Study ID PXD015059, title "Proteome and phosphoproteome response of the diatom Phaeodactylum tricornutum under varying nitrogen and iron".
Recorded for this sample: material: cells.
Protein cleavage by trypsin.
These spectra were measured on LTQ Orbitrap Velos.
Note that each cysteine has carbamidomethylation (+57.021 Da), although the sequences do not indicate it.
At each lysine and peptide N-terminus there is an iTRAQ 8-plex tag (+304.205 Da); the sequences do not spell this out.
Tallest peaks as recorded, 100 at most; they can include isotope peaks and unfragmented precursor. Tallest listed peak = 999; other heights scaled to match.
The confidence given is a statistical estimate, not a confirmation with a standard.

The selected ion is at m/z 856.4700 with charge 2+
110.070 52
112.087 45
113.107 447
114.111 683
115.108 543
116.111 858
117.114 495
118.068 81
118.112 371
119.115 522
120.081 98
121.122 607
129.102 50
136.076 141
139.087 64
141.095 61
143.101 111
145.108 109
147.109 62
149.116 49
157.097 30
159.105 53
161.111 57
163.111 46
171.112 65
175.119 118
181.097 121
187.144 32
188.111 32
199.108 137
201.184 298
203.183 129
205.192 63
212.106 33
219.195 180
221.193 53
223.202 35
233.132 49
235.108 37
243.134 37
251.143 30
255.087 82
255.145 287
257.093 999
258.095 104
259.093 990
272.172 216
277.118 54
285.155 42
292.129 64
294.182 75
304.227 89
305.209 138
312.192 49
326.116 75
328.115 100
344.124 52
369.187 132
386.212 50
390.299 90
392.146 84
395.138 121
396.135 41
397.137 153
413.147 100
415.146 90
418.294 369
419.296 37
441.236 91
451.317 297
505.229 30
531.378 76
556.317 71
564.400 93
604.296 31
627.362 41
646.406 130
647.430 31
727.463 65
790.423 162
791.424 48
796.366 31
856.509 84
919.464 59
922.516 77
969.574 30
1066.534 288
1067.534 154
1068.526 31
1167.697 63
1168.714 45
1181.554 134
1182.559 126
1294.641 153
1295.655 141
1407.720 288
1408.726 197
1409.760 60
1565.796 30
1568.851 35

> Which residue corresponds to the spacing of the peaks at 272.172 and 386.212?
Taking the difference yields 114.040, in agreement with asparagine (N), residue mass 114.043.

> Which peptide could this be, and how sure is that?
1. LIDFEYAGLNPR [99%]

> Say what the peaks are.
immonium R-NH3 (112.087) | reporter (113.107) | reporter (114.111) | reporter (115.108) | reporter (116.111) | reporter (117.114) | reporter (118.112) | reporter (119.115) | reporter (121.122) | immonium Y (136.076) | y1 (175.119) | y2-NH3 (255.145) | y2 (272.172) | int(GLN) (285.155) | int(YAG) (292.129) | y3-NH3 (369.187) | y3 (386.212) | a1 (390.299) | int(DFE) (392.146) | b1 (418.294) | b1 13C (419.296) | int(IDFE) (505.229) | b2 (531.378) | y5 (556.317) | y6 (627.362) | b3 (646.406) | y7 (790.423) | y7 13C (791.424) | y8 (919.464) | b5 (922.516) | y9 (1066.534) | y9 13C (1067.534) | y10 (1181.554) | y10 13C (1182.559) | y11 (1294.641) | y11 13C (1295.655)

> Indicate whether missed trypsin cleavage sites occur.
There are none.

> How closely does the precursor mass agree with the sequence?
Expected m/z 856.4697; deviation +0.4 ppm.

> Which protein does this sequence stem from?
ethanolamine kinase (PHATRDRAFT_46453, B7G1A1), residues 316 to 327.

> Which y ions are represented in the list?
y1, y2, y3, y5, y6, y7, y8, y9, y10 and y11.